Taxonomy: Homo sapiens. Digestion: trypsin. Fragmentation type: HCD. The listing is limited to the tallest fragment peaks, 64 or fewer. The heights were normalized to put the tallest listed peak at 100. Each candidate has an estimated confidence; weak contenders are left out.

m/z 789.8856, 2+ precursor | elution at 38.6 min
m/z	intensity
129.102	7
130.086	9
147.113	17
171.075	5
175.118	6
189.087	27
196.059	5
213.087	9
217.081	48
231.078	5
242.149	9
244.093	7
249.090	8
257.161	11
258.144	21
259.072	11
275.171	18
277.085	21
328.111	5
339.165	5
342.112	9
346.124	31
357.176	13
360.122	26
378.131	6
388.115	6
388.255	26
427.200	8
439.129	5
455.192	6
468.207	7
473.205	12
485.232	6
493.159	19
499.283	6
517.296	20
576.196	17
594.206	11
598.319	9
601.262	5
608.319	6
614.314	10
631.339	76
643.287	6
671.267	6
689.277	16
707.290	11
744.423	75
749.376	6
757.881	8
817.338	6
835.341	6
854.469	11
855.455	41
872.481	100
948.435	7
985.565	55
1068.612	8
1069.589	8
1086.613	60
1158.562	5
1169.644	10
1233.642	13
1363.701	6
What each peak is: 147.113 -> y1 +K; 275.171 -> y2 +Q; 388.255 -> y3 +L; 517.296 -> y4 +E; 631.339 -> y5 +N; 744.423 -> y6 +I; 872.481 -> y7 +Q; 985.565 -> y8 +L; 1086.613 -> y9 +T; 1233.642 -> y10 +M[Oxidation]; 217.081 -> b2 +SE; 346.124 -> b3 +E; 493.159 -> b4 +M[Oxidation]; 594.206 -> b5 +T; 707.290 -> b6 +L; 835.341 -> b7 +Q; 948.435 -> b8 +I; 129.102 -> y1-H2O; 130.086 -> y1-NH3; 257.161 -> y2-H2O; 258.144 -> y2-NH3; 499.283 -> y4-H2O; 614.314 -> y5-NH3; 854.469 -> y7-H2O; 855.455 -> y7-NH3; 1069.589 -> y9-NH3; 1169.644 -> y10-CH4SO; 608.319 -> y10-H2O^2; 328.111 -> b3-H2O; 576.196 -> b5-H2O; 643.287 -> b6-CH4SO; 689.277 -> b6-H2O; 817.338 -> b7-H2O; 189.087 -> a2; 231.078 -> internal M[Oxidation]T-H2O; 242.149 -> internal LQ; 244.093 -> internal NE; 249.090 -> internal M[Oxidation]T; 259.072 -> internal EM[Oxidation]-H2O; 277.085 -> internal EM[Oxidation]; 339.165 -> internal INE-H2O; 357.176 -> internal INE; 360.122 -> internal EM[Oxidation]T-H2O; 378.131 -> internal EM[Oxidation]T; 485.232 -> internal QINE
Sequence: SEEM[Oxidation]TLQINELQK (0.99)
PTMs: oxidation on M4; Elemental formula: C65H111N17O26S; Calculated monoisotopic mass: 1577.7607 Da; Precursor error: -2.6 ppm; Share of listed intensity explained: 88%; Cleavages seen: 11 of 12; Protein match: A-kinase anchor protein 9 (AKAP9, Q99996); Location: 714-726; Taxon: Homo sapiens; Measured neutral mass: 1577.757 Da; Order not fixed by the main ion series: S1-E2